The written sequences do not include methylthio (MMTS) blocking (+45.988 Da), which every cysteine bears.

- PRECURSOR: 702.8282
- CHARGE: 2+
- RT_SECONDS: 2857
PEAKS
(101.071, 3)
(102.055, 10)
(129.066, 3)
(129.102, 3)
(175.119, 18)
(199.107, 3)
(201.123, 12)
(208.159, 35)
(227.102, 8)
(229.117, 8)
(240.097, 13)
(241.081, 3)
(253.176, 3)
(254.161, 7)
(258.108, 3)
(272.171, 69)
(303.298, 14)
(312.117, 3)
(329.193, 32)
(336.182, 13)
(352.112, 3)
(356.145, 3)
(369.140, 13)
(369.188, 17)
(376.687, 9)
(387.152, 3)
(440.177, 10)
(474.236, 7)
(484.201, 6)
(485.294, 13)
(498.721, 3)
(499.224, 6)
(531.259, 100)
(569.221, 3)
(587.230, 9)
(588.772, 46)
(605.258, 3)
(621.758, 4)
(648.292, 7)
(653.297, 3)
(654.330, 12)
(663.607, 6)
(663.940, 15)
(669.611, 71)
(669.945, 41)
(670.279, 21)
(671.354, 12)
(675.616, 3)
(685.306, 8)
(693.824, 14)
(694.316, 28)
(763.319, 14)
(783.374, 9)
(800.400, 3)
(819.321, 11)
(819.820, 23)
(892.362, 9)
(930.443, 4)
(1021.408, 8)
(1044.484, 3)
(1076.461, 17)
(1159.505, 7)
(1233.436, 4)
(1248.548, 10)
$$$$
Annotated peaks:
* 175.119 = y1+
* 329.193 = y3+
* 485.294 = y4+
* 671.354 = y6+
* 336.182 = y6++
* 800.400 = y7+
* 474.236 = y8++
* 531.259 = y9++
* 588.772 = y10++
* 653.297 = y11++
* 229.117 = b2+
* 605.258 = b5+
* 1076.461 = b9+
* 654.330 = y6-NH3+
* 783.374 = y7-NH3+
* 930.443 = y8-NH3+
* 1044.484 = y9-NH3+
* 1159.505 = y10-NH3+
* 440.177 = b4-H2O+
* 201.123 = a2+
* 693.824 = p-H2O++
* 694.316 = p-NH3++
* 254.161 = internal RP
* 102.055 = Imm-E
Peptide candidates:
1. VEDNFEGERPGR [firm, 99%]
Formula: C58H89N19O22
Monoisotopic mass: 1403.6430 Da
Matched intensity: 44%
Bonds covered: 9 of 11
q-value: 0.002
From protein: BEN domain-containing protein 3 (Bend3, Q6PAL0)
Position in protein: 510-521
Species: Mus musculus
Precursor neutral mass: 1403.642 Da
Residues whose order the peaks leave open: G7-E8, P10-G11

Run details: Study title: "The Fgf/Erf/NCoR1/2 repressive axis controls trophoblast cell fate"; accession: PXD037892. Organism: Mus musculus. Sample conditions: strain: TSGFP trophoblast stem cell line; material: trophoblast stem cells; genotype: Tbl1x-3xFlag overexpression; treatment: PD0325901; dose: 3 µM; extract: anti-FLAG co-immunoprecipitation of nuclear extract, on-bead digest; method: Q Exactive HF. The peptides come from proteins digested with trypsin. Fragmentation | HCD.